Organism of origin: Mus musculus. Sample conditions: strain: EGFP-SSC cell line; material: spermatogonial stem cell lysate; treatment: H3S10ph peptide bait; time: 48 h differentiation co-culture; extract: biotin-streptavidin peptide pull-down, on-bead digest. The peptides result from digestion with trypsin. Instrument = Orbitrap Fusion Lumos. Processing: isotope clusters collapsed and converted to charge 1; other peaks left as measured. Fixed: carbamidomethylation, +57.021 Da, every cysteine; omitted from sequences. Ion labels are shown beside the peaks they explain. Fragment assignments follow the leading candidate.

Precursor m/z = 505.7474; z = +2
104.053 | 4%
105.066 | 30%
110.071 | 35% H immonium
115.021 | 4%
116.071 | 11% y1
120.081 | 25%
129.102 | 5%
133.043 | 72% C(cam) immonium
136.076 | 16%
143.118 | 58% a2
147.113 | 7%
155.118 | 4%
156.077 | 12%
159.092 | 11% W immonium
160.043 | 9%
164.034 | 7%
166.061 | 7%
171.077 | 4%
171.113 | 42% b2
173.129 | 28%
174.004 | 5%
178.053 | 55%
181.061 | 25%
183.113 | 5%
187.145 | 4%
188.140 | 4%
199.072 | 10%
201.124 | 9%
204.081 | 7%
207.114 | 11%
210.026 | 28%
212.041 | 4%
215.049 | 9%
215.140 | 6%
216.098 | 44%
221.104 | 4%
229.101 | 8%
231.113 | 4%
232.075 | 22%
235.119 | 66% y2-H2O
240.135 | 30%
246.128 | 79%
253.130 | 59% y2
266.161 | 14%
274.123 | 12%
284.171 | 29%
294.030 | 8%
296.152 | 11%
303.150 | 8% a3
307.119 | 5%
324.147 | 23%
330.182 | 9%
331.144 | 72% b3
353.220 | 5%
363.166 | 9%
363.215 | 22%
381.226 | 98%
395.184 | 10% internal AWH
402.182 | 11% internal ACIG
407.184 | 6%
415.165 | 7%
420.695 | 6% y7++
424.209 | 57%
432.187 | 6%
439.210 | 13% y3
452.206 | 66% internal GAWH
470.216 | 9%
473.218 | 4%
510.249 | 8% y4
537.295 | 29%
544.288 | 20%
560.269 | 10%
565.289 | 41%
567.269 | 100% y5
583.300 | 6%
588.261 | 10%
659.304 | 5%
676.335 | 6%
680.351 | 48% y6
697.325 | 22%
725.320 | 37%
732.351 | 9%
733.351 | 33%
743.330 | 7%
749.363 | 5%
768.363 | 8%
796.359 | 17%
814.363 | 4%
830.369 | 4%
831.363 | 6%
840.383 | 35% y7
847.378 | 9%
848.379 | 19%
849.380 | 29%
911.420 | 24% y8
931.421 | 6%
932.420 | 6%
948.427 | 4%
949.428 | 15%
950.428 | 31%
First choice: VACIGAWHP [confident]
Molecular formula: C46H67N13O11S
Precursor error: -0.1 ppm
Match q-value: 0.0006
Precursor neutral mass: 1009.480 Da
Residues whose order the peaks leave open: none